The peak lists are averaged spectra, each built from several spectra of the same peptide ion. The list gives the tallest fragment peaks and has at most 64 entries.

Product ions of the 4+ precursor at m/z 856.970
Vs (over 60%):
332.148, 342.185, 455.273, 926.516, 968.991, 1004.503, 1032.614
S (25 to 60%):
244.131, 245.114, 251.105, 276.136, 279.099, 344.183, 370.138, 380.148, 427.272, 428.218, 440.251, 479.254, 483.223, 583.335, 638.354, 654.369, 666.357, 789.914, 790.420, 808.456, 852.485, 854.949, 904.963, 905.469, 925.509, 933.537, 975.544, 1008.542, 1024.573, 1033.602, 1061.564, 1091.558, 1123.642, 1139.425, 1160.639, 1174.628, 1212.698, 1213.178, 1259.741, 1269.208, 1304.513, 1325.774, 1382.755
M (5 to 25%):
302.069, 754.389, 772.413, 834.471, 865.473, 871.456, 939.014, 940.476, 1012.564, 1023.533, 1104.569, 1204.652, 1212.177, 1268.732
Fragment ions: y8 925.509; y9 +V 1024.573; y9^3 342.185; y10 +V 1123.642; y22^2 1212.177; y22^3 808.456; y23^2 +L 1268.732; y25^3 +QL 926.516; y26^3 +F 975.544; y21-H2O^2 1174.628; y23-H2O^2 1259.741; b4-H2O 370.138; b5-H2O 483.223; b8-H2O 871.456; b15-NH3^2 834.471; b19-H2O^2 1012.564; precursor-H2O^4 852.485; int RLQG 455.273; y22^2 iso1 1212.698
Putative peptide: NADSIFQLLGELNRLQGTAFLVVTHDLQLAK - toss-up, 60%

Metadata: The sample was sourced from Escherichia coli. Fragmentation = HCD.